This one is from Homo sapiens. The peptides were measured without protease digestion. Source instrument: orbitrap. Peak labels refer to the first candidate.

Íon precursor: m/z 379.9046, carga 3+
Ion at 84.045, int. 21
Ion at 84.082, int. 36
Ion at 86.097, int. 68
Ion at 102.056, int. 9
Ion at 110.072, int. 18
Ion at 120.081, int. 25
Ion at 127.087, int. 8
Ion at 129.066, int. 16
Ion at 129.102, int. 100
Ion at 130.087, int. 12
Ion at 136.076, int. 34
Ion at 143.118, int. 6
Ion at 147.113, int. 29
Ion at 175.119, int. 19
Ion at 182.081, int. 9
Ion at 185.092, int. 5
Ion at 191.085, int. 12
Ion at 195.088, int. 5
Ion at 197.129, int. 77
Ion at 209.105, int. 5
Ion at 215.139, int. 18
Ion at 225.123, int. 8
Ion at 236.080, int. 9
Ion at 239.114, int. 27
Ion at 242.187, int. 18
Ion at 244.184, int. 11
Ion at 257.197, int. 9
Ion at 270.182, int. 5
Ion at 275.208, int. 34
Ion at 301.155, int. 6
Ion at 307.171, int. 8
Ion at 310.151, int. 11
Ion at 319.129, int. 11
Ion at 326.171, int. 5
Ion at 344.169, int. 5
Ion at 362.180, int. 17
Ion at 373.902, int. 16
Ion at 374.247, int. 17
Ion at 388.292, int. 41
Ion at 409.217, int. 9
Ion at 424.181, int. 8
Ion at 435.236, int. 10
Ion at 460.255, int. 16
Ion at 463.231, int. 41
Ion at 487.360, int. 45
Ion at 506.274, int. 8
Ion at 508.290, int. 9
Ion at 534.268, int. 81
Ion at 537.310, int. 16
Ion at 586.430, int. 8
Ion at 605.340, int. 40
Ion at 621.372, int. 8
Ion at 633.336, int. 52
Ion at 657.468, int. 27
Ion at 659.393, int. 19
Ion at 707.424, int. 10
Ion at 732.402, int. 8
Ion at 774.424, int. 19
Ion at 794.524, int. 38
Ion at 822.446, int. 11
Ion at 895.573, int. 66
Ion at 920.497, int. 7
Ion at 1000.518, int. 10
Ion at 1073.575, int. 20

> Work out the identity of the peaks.
147.113  y1 +K
275.208  y2 +K
388.292  y3 +I
487.360  y4 +V
244.184  y4^2+
586.430  y5 +V
657.468  y6 +A
794.524  y7 +H
895.573  y8 +T
129.102  y1-18
130.087  y1-17
257.197  y2-18
225.123  b2-18
463.231  b4-18
534.268  b5-18
633.336  b6-18
732.402  b7-18
102.056  a1
215.139  a2
373.902  p-18^3+
209.105  internal HA
239.114  internal TH
242.187  internal IK
270.182  internal AVV
310.151  internal THA
409.217  internal THAV
84.045  imm E-18
84.082  imm K-17
86.097  imm L/I
110.072  imm H

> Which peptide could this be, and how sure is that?
EITHAVVIKK (99%)